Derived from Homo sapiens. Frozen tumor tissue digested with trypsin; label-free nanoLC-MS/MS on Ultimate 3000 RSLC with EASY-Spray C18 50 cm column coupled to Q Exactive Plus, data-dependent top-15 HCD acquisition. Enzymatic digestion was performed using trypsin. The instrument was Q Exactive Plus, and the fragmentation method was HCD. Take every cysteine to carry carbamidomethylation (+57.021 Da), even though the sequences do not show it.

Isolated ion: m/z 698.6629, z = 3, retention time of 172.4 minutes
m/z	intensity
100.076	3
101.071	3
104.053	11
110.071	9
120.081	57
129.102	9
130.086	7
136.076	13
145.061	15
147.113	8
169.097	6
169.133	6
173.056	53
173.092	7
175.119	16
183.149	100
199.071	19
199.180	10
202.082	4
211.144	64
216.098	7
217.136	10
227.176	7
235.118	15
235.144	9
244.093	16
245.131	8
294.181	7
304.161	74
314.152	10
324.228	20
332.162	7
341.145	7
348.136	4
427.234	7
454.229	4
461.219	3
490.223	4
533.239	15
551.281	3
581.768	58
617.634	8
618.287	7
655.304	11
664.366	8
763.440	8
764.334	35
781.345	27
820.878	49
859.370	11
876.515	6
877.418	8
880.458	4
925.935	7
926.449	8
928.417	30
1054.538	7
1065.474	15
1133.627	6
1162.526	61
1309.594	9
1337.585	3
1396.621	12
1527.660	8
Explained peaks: y1 +R at 175.119 | y2 +E at 304.161 | y4 +AD at 490.223 | y5 +Q at 618.287 | y6 +Y at 781.345 | y7 +F at 928.417 | y8 +H at 1065.474 | y8^2 at 533.239 | y9 +P at 1162.526 | y9^2 at 581.768 | y10 +F at 1309.594 | y10^2 at 655.304 | y11 +S at 1396.621 | y12 +M at 1527.660 | y12^2 at 764.334 | y13^2 +I at 820.878 | y14^2 +I at 877.418 | y15^2 +P at 925.935 | y15^3 at 617.634 | b2 +N(+0.98)G at 173.056 | b3 +A at 244.093 | b4 +P at 341.145 | b5 +I at 454.229 | a2 at 145.061 | a3 at 216.098 | int. AP at 169.097 | int. PI-28 at 183.149 | int. II-28 at 199.180 | int. PI at 211.144 | int. IM-28 at 217.136 | int. II at 227.176 | int. PH at 235.118 | int. IM at 245.131 | int. IMS-18 at 314.152 | int. PII at 324.228 | int. IMS at 332.162 | imm(Q) at 101.071 | imm(M) at 104.053 | imm(H) at 110.071 | imm(F) at 120.081 | imm(Y) at 136.076
Best hit: N(+0.98)GAPIIMSFPHFYQADER
Conf.: 95%
Next best: nothing close
PTMs: deamidation on N1
Chemical formula: C95H136N24O28S
Share of listed intensity explained: 85%
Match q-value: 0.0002
From protein: Lysosome membrane protein 2 (SCARB2, Q14108)
Residues: 331-348
Measured neutral mass: 2092.967 Da
Stretches of unproven order: N1-G2, A15-D16